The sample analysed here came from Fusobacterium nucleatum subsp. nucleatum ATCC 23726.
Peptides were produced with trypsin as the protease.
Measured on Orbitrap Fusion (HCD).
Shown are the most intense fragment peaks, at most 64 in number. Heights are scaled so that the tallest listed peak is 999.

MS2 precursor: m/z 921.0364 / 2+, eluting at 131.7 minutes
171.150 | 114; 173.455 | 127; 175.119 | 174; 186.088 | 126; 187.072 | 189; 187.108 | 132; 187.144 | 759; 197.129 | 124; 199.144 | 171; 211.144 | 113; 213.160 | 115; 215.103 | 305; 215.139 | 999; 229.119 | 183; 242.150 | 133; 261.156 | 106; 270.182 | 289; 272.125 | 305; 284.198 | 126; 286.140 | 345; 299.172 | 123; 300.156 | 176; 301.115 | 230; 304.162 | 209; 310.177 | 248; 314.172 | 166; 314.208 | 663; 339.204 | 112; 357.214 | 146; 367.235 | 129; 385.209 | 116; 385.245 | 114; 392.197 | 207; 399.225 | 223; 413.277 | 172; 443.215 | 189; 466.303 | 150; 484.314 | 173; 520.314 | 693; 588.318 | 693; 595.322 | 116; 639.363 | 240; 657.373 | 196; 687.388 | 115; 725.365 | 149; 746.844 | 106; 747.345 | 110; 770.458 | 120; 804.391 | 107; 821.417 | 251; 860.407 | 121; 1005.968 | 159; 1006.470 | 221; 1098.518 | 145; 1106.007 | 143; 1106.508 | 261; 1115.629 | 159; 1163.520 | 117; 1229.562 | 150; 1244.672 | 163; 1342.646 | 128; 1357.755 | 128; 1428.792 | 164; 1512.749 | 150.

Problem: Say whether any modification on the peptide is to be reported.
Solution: No reportable modification.

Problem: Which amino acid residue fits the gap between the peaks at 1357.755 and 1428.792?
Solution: The spacing of 71.037 matches alanine (A), whose residue mass is 71.037.

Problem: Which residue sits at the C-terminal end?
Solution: Residue: lysine (K).

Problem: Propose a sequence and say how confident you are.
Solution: TIVVAIETMILHPIYK, probability 0.99

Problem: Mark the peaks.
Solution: a2 (187.144), b2-H2O (197.129), b2 (215.139), internal VVA (270.182), internal VAI (284.198), y2 (310.177), internal AIE (314.172), b3 (314.208), b4 (413.277), b5-H2O (466.303), b5 (484.314), y4 (520.314), y5 (657.373), y6 (770.458), y9 (1115.629), y10 (1244.672), y11 (1357.755), y12 (1428.792)

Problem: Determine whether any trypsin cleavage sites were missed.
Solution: No, none.

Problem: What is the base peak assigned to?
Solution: m/z 215.139 is assigned as b2, that is, the first 2 residues (TI), charge 1+.